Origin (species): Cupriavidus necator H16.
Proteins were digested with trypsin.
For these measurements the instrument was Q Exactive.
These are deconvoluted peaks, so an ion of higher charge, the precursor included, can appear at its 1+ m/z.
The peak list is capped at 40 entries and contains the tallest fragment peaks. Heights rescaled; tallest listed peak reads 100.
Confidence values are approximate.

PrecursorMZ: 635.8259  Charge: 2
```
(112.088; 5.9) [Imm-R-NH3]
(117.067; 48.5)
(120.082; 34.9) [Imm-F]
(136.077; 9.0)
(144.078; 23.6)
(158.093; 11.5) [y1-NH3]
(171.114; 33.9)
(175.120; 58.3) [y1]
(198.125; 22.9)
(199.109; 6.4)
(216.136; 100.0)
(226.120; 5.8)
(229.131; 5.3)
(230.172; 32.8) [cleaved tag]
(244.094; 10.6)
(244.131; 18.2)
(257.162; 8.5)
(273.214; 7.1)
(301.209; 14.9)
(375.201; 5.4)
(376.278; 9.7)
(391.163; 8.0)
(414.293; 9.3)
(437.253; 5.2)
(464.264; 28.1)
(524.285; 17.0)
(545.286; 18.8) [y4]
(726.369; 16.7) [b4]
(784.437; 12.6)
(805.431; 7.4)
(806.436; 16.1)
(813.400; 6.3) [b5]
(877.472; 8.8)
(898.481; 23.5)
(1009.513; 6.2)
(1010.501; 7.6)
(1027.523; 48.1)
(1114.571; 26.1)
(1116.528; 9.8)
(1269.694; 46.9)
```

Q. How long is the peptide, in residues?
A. It contains 8 residues.

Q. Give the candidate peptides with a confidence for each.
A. (+229.16)-SFFDSPWR (99%)

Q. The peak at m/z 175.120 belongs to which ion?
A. m/z: 175.120 | Ion: y1 | Description: the last residue (R), charge 1+